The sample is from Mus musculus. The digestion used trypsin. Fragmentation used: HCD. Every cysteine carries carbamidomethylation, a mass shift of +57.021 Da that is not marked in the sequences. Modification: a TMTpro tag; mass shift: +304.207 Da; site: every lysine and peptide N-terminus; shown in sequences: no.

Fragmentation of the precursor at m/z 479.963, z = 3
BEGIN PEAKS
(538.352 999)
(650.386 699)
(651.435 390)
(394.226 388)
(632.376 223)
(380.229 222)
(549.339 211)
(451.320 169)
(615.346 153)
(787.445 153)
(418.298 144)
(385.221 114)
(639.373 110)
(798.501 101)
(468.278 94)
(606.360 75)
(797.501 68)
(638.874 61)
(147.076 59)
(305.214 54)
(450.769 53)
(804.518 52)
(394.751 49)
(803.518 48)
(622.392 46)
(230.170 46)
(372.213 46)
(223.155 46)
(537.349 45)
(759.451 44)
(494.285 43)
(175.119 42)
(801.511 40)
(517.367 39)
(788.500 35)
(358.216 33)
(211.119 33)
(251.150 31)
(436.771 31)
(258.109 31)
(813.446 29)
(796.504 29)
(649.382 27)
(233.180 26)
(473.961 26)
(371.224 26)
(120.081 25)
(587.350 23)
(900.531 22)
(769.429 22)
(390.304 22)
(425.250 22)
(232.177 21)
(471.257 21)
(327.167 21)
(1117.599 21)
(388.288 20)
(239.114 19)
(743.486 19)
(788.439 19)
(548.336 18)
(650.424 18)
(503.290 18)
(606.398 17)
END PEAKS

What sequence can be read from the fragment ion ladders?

Neutral mass 1436.867 Da (precursor m/z 479.963, 3+).

y series, reading in from the C-terminus, initial value water plus a proton (19.018):
y1 451.320: +432.302 = K(+304.21)
y2 538.352: +87.032 = S
y3 651.435: +113.083 = L/I
y4 788.500: +137.065 = H
Subtracting the last y ion from MH+: 649.37 = an unread stretch

The b-ion series, read from the N-terminus, with a start of 1.007 (one proton):
b1 418.298: +417.291 = L/I with the terminal +304.21
b2 549.339: +131.041 = M
b3 650.386: +101.047 = T
b4 787.445: +137.059 = H
b5 900.531: +113.086 = L/I
Going from the last b ion to the whole peptide (MH+ minus water): 519.33 = possibly K(+304.21) + S (order not shown)

LMTHISK matches; calculated mass 1436.867 Da. Note that the steps do not separate L from I.

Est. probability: 0.99
Assigned peaks:
m/z 211.119: TH-CO internal
m/z 223.155: HI-CO internal
m/z 239.114: TH internal
m/z 251.150: HI internal
m/z 305.214: intact tag
m/z 385.221: b4-H2O++
m/z 390.304: a1
m/z 394.226: b4++
m/z 394.751: y4++
m/z 418.298: b1
m/z 450.769: b5++
m/z 451.320: y1
m/z 473.961: prec-H2O+++
m/z 494.285: b6++
m/z 538.352: y2
m/z 549.339: b2
m/z 622.392: a3
m/z 632.376: b3-H2O
m/z 650.386: b3
m/z 651.435: y3
m/z 759.451: a4
m/z 769.429: b4-H2O
m/z 787.445: b4
m/z 788.500: y4
m/z 900.531: b5